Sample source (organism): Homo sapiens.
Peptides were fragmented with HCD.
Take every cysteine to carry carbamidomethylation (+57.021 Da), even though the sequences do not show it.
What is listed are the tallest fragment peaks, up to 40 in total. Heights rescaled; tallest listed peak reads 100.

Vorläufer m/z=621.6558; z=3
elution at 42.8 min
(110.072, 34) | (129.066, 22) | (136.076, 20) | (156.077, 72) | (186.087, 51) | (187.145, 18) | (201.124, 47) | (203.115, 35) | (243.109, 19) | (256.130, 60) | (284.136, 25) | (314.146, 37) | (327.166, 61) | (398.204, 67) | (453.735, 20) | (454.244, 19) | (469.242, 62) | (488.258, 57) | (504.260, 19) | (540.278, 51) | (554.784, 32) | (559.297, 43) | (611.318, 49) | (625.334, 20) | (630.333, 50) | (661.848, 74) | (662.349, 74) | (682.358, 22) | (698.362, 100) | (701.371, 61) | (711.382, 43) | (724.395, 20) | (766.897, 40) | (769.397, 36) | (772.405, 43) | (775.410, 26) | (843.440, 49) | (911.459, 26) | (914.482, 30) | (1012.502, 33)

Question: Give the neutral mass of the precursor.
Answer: Evaluating 3 × (m/z − 1.00728) gives 1861.946 Da.

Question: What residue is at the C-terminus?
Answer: Histidine (H).

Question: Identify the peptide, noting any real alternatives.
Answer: AGGQQVTLTTHAPFGLGAH (high, 99%)

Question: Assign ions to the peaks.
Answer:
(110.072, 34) [H immonium] | (129.066, 22) [b2+] | (136.076, 20) [n/a] | (156.077, 72) [y1+] | (186.087, 51) [b3+] | (187.145, 18) [n/a] | (201.124, 47) [int(VT)] | (203.115, 35) [n/a] | (243.109, 19) [int(GGQ)] | (256.130, 60) [n/a] | (284.136, 25) [y3+] | (314.146, 37) [b4+] | (327.166, 61) [n/a] | (398.204, 67) [n/a] | (453.735, 20) [y9++] | (454.244, 19) [y5+] | (469.242, 62) [n/a] | (488.258, 57) [n/a] | (504.260, 19) [y10++] | (540.278, 51) [n/a] | (554.784, 32) [y11++] | (559.297, 43) [n/a] | (611.318, 49) [y12++] | (625.334, 20) [n/a] | (630.333, 50) [n/a] | (661.848, 74) [y13++] | (662.349, 74) [y13++ 13C] | (682.358, 22) [n/a] | (698.362, 100) [y7+] | (701.371, 61) [n/a] | (711.382, 43) [y14++] | (724.395, 20) [n/a] | (766.897, 40) [y15-NH3++] | (769.397, 36) [y8+] | (772.405, 43) [n/a] | (775.410, 26) [y15++] | (843.440, 49) [n/a] | (911.459, 26) [n/a] | (914.482, 30) [n/a] | (1012.502, 33) [n/a]

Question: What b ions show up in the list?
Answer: b2, b3 and b4.

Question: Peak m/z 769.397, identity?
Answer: m/z 769.397 is y8+: the last 8 residues (APFGLGAH), charge 1+.